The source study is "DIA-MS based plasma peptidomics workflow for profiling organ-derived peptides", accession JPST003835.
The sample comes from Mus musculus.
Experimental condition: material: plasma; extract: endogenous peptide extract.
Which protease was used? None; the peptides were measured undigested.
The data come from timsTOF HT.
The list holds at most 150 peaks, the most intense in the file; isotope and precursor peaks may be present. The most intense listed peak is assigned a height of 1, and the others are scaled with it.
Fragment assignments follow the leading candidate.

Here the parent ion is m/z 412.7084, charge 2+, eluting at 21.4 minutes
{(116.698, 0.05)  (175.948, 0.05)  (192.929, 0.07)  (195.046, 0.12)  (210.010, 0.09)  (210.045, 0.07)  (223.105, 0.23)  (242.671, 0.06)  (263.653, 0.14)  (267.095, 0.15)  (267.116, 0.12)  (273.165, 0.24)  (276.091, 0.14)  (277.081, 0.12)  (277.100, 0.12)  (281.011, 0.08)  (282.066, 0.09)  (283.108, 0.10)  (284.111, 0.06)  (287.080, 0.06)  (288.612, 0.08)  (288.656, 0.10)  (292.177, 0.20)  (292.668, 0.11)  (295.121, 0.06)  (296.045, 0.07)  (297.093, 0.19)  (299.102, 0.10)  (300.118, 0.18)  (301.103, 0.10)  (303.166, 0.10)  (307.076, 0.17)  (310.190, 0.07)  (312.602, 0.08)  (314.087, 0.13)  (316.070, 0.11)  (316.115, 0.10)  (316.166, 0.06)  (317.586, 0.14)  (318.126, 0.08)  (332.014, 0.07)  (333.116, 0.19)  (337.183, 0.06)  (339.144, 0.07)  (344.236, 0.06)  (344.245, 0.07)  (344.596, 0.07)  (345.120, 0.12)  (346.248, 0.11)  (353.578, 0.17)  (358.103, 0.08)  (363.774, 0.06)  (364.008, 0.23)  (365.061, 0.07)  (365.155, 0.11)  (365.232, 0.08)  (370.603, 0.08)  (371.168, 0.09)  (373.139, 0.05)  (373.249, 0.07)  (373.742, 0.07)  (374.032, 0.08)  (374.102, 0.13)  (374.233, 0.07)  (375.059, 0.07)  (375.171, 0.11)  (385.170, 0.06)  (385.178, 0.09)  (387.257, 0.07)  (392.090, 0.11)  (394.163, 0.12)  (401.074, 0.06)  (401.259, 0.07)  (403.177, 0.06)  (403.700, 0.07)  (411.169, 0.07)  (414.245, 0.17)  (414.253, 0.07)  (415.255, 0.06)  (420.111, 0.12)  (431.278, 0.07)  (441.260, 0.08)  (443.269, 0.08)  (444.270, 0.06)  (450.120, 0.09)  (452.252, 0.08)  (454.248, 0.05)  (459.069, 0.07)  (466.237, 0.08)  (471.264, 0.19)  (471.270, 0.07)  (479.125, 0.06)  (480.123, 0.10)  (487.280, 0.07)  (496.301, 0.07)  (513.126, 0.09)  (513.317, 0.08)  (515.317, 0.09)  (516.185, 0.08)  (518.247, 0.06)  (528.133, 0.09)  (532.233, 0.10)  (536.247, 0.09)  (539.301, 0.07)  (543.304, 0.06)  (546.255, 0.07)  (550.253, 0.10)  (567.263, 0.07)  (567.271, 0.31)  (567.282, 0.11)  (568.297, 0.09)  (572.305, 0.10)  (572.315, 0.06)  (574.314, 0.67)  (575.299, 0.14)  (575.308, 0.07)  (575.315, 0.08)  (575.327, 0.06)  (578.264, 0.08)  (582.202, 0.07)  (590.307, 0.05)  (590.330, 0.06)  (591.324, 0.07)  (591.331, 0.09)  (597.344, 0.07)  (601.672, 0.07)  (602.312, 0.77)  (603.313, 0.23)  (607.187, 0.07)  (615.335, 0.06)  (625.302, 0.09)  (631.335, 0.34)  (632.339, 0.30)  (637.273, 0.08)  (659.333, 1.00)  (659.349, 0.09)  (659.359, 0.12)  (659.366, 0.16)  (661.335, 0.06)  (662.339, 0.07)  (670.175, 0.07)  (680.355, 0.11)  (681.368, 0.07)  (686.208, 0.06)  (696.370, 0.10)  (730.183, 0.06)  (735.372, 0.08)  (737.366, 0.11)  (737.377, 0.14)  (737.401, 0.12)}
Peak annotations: 223.11: y2 +GF, 567.27: y5 +RGM, 680.36: y6 +I, 737.38: y7 +G, 471.26: b5, 602.31: b6 +M, 659.33: b7 +G, 550.25: y5-17, 454.25: b5-17, 443.27: a5, 574.31: a6, 631.34: a7, 403.70: prec-18^2, 575.32: a6 iso1, 603.31: b6 iso1
Peptide call: SGIRGMGF
Probability: 0.99
PTMs: none
Chemical formula: C35H57N11O10S
Share of listed intensity explained: 26%
Bonds covered: 6 of 7
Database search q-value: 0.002
From protein: Stalled ribosome sensor GCN1 (Gcn1, E9PVA8)
Location: 2527-2534
Taxon: Mus musculus
Residues the ladder does not order: R4-G5